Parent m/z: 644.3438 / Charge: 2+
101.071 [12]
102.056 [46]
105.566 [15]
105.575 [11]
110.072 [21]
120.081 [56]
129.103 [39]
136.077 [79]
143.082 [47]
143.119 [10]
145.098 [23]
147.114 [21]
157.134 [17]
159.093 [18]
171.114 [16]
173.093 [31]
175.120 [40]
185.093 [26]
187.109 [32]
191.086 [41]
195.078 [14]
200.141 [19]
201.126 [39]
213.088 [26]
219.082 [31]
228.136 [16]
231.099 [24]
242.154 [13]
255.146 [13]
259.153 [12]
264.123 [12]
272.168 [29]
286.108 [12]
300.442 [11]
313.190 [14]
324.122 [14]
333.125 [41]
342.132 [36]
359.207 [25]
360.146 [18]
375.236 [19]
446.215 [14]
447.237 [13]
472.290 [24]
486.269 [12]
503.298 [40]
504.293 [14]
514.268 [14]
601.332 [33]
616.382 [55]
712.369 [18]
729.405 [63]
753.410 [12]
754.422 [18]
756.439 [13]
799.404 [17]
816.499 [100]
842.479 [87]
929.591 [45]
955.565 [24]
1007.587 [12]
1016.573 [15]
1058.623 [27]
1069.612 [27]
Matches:
* SMNLLQELSPR [confident]
Mods: none
Share of listed intensity explained: 27%
Cleavages seen: 7 of 10
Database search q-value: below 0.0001
From protein: Large ribosomal subunit protein mL40 (MRPL28, P36527)
Observed mass: 1286.673 Da
Ions assigned:
101.071  imm. Q
102.056  imm. E
175.120  y1
191.086  a2
219.082  b2
255.146  y2-NH3
333.125  b3
359.207  y3
446.215  b4
472.290  y4
601.332  y5
712.369  y6-NH3
842.479  y7
955.565  y8
1069.612  y9

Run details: The sample was sourced from Saccharomyces cerevisiae. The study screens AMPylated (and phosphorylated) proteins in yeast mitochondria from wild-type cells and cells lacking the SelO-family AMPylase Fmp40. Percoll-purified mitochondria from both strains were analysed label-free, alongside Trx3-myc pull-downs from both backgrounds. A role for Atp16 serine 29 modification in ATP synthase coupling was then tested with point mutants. Conditions of this sample: material: mitochondria; genotype: wild type; method: Orbitrap Exploris 480, DDA positive mode. Proteins were proteolysed with trypsin. The peptide ions were fragmented by HCD.